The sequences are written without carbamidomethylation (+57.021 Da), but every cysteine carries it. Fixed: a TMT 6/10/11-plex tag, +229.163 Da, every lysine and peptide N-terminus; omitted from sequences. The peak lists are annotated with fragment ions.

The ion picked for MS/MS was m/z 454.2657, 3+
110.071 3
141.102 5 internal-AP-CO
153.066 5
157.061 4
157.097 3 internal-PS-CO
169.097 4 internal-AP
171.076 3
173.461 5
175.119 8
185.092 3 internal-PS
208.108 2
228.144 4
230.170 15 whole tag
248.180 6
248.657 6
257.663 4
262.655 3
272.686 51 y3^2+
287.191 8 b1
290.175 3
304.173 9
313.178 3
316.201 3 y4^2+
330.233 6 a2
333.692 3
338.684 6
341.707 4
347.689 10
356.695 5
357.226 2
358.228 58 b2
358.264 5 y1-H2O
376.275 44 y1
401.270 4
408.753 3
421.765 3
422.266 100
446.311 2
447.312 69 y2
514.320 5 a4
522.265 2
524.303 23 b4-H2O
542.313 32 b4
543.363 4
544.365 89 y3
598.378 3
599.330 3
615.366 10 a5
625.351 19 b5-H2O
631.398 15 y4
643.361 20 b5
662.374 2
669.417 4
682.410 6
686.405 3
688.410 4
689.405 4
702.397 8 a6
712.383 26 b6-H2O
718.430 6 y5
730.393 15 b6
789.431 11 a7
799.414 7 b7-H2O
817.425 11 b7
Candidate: GAPSTSSPAK
Confidence: very high, 99%
Could also be: none
PTMs: only the fixed ones
Molecular formula: C53[13C]8H103N13[15N]2O19
Calculated mass: 1359.7764 Da
Error: -0.8 ppm
Backbone bonds with an ion: 8 of 9
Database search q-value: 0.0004
Observed mass: 1359.775 Da

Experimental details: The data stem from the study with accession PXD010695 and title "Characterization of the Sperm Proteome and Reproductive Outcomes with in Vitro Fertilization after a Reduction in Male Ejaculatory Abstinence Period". In terms of species, the sample is from Homo sapiens. Recorded for this sample: material: sperm from semen; clinical group: normal. The digestion used trypsin. Spectra from Orbitrap Fusion, fragmentation method HCD.